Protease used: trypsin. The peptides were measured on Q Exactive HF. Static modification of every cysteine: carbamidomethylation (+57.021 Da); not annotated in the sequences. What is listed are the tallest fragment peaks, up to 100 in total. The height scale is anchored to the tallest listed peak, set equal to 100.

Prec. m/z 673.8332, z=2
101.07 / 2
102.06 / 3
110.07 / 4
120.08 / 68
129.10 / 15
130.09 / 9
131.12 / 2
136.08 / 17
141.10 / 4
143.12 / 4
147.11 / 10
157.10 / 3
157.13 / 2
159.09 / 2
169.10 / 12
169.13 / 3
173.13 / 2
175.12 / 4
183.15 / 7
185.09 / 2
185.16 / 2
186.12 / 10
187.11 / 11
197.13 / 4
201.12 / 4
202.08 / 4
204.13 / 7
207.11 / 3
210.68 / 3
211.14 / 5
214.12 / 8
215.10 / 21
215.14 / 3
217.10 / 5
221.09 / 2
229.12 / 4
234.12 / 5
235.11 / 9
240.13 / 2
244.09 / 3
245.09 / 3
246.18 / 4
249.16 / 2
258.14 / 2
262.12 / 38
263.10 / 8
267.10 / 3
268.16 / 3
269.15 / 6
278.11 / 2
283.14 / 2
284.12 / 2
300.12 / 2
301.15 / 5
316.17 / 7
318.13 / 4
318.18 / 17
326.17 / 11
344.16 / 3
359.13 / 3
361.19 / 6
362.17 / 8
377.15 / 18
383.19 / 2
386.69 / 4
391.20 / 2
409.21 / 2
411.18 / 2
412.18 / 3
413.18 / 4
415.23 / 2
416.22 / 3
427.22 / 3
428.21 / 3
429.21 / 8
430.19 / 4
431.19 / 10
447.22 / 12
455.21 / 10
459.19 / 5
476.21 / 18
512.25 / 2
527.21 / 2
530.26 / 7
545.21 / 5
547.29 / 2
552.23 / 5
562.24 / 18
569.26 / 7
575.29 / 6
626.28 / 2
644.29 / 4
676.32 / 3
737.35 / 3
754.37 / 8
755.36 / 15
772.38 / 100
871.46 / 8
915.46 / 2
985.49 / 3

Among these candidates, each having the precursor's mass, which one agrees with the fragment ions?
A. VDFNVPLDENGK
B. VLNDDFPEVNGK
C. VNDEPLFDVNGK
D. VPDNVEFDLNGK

Option A, VDFNVPLDENGK. Matched b and y ion counts: 13 for A, 3 for B, 4 for C and 4 for D.

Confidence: firm, 99%
Fragment assignments:
102.06 imm(E)
120.08 imm(F)
129.10 y1-H2O
130.09 y1-NH3
147.11 y1
169.13 int VP-CO
183.15 int PL-CO
186.12 y2-H2O
187.11 a2
197.13 int VP
201.12 int LD-CO
204.13 y2
211.14 int PL
214.12 int NV
215.10 b2
229.12 int LD
234.12 int FN-CO
244.09 int EN
262.12 int FN
301.15 y3-NH3
318.18 y3
326.17 int PLD
344.16 b3-H2O
361.19 int FNV
362.17 b3
377.15 int DFN
386.69 y7^2+
429.21 y4-H2O
430.19 y4-NH3
447.22 y4
455.21 int PLDE
459.19 b4-NH3
476.21 b4
545.21 y5-NH3
547.29 a5
562.24 y5
569.26 int PLDEN
575.29 b5
626.28 int PLDENG
754.37 y7-H2O
755.36 y7-NH3
772.38 y7
871.46 y8
985.49 y9